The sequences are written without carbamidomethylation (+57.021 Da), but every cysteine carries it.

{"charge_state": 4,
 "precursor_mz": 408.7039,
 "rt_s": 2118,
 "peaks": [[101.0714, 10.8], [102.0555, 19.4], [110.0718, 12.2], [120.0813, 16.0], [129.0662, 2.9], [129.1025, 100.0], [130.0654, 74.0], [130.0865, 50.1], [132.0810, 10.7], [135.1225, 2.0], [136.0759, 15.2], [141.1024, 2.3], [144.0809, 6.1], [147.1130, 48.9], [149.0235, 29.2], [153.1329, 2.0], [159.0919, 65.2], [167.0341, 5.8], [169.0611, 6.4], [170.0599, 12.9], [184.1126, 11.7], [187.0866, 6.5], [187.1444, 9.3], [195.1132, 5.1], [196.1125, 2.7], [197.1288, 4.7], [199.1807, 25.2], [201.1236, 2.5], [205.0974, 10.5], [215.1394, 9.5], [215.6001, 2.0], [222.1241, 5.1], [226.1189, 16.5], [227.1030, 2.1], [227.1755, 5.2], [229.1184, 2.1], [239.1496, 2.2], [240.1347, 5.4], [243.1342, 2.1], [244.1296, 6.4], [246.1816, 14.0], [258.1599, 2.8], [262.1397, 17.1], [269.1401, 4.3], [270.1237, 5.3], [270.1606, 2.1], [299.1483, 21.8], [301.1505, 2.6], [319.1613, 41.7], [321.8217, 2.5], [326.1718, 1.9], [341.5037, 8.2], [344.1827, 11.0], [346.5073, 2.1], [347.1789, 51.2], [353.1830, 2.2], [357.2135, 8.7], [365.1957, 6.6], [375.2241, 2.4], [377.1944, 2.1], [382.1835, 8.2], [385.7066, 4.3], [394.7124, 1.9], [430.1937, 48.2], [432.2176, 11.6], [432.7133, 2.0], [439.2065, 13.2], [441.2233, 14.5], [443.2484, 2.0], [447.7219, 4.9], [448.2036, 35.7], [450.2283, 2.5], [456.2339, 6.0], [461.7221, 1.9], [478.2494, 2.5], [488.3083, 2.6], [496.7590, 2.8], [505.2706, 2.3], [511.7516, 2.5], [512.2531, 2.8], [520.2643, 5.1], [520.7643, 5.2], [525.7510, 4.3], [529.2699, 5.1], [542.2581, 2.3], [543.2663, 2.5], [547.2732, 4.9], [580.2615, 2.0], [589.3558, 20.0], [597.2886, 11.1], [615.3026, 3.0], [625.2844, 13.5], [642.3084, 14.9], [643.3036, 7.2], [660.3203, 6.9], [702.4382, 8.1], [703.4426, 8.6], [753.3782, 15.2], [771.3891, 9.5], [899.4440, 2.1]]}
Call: ENRGWKQWVEGDK
How sure: 99%
Alternatives: none
PTMs: none
Chemical formula: C72H106N22O22
Monoisotopic mass: 1630.7852 Da
Error: +0.8 ppm
Matched intensity: 46%
Cleavages seen: 7 of 12
Precursor neutral mass: 1630.786 Da
Order not fixed by the main ion series: E1-K6
What each peak is: 147.1130 y1; 262.1397 y2; 319.1613 y3; 448.2036 y4; 547.2732 y5; 771.3891 b6; 899.4440 b7; 450.2283 b7 2+; 543.2663 b8 2+; 129.1025 y1-H2O; 130.0865 y1-NH3; 244.1296 y2-H2O; 301.1505 y3-H2O; 430.1937 y4-H2O; 215.6001 y4-H2O 2+; 382.1835 b3-H2O; 439.2065 b4-H2O; 625.2844 b5-H2O; 753.3782 b6-H2O; 377.1944 b6-H2O 2+; 441.2233 b7-H2O 2+; 102.0555 a1; 101.0714 immonium Q; 159.0919 immonium W

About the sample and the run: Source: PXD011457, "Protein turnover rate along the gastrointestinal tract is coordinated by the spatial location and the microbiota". Biological source: Mus musculus. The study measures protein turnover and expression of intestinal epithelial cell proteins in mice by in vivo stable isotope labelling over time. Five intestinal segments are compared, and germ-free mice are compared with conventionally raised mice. Experimental condition: fraction: SAX fraction pH 3. Cleavage enzyme: trypsin. The peptide ions were fragmented by HCD.